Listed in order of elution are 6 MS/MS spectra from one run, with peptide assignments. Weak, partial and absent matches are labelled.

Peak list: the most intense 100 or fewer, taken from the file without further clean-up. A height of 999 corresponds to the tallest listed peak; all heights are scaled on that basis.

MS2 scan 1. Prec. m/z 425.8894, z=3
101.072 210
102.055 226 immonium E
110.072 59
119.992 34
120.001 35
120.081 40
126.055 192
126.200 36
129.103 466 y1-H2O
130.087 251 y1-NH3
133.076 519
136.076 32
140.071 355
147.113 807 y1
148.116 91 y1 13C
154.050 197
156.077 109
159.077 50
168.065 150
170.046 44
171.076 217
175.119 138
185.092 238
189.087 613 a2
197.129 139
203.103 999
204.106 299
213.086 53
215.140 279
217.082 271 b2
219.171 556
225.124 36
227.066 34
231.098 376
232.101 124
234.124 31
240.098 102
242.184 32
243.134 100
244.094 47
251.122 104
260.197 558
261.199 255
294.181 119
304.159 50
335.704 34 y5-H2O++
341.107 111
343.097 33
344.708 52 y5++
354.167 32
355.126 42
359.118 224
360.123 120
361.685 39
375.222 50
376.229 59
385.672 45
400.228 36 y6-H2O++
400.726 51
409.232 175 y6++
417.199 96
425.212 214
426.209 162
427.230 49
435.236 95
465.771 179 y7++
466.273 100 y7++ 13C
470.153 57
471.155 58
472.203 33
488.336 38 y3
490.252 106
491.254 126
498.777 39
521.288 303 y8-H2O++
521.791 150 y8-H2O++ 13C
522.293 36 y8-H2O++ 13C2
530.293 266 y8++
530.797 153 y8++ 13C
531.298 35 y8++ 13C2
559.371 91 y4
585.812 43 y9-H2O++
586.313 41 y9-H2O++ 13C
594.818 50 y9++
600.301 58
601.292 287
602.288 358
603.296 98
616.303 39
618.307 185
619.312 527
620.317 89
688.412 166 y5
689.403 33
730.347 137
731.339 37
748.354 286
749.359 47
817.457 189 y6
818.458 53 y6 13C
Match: SEELEEAK[Carbamidomethyl]RK
Certainty: 0.75

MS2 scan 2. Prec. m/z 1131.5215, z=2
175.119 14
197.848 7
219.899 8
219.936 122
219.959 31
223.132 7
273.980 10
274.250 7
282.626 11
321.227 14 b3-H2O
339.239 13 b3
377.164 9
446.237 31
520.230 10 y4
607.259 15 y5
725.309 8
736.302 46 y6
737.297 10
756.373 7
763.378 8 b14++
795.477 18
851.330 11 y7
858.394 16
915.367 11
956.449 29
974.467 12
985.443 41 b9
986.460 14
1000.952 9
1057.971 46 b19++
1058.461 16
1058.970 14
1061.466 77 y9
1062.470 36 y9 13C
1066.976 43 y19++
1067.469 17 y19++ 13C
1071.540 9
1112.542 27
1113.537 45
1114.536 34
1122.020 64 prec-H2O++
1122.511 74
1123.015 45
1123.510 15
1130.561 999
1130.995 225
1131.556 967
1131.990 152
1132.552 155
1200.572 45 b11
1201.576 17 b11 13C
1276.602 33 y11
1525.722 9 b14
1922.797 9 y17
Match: KPIGESEEDSKPIDESEEDK as its M+1 isotope
Certainty: 0.90

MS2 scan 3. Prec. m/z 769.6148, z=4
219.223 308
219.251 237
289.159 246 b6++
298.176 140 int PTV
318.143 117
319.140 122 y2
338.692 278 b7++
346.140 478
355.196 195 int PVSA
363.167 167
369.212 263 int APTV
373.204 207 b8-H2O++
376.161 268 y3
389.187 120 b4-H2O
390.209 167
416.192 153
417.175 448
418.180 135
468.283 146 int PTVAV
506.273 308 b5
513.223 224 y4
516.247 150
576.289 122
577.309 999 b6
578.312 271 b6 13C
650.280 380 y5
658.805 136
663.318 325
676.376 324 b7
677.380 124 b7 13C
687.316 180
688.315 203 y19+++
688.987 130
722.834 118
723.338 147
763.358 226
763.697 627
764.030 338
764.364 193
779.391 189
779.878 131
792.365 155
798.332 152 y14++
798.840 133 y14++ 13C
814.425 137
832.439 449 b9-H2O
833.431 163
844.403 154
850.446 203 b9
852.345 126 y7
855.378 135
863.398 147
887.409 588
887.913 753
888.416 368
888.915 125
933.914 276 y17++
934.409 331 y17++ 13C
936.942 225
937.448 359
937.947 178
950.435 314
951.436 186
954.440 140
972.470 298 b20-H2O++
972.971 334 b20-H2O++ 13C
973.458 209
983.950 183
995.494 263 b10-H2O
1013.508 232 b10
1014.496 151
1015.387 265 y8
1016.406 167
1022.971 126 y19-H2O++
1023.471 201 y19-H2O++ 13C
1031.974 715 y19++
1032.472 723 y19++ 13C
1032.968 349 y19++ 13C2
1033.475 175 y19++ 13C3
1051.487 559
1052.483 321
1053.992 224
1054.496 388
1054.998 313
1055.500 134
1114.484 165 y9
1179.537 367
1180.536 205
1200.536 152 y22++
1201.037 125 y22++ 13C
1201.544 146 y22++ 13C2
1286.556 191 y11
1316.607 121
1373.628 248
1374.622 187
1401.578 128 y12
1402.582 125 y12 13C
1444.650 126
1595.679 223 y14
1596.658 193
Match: HAPTVAVSSYPVSAIGHDATVYSDHHGYH
Certainty: 0.99
Precursor mass error: +1.0 ppm

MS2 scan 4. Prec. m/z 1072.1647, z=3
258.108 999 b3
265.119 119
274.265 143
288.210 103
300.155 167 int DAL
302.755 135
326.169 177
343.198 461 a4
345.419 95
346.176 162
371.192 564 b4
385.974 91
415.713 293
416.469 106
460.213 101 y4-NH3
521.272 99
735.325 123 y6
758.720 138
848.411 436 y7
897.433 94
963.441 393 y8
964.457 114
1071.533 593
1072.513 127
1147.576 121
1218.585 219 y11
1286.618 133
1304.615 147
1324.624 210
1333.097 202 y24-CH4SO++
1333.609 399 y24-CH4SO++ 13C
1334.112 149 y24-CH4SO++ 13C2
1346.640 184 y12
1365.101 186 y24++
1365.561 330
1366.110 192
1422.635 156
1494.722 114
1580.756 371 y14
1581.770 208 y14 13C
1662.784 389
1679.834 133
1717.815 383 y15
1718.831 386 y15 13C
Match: ADALLGTEM[Oxidation]YDDAIHSFQAALDLEESNTR as its M+2 isotope
Certainty: 0.90

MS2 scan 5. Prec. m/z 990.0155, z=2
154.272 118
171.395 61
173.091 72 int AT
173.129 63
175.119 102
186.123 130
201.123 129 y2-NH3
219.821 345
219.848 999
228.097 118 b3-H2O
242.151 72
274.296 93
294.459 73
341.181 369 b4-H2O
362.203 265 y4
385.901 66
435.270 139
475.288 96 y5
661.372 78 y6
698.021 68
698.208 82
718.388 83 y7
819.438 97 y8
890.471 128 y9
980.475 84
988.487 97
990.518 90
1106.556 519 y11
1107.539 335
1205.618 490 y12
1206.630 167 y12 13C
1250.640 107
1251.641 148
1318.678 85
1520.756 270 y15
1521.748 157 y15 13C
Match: SASLVDSLVSEATGWLGSAK as its M+1 isotope
Certainty: 0.99

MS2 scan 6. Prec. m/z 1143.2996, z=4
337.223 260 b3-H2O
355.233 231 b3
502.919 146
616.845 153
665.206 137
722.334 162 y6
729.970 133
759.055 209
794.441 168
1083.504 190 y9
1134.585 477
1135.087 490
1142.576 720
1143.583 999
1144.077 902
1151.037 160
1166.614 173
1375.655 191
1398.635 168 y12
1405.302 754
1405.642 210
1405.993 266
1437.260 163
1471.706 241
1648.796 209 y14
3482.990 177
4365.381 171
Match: QIIPYNMEHNAEADAC[Carbamidomethyl]DLLIEIDHLHLLSDFVDESAYPR as its M+3 isotope
Certainty: 0.55

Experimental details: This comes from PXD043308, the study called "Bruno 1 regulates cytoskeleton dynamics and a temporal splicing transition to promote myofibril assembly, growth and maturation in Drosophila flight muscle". Sample species: Drosophila melanogaster. Experimental condition: material: flight muscle. The peptides result from digestion with trypsin. Run on Q Exactive HF, fragmented with HCD.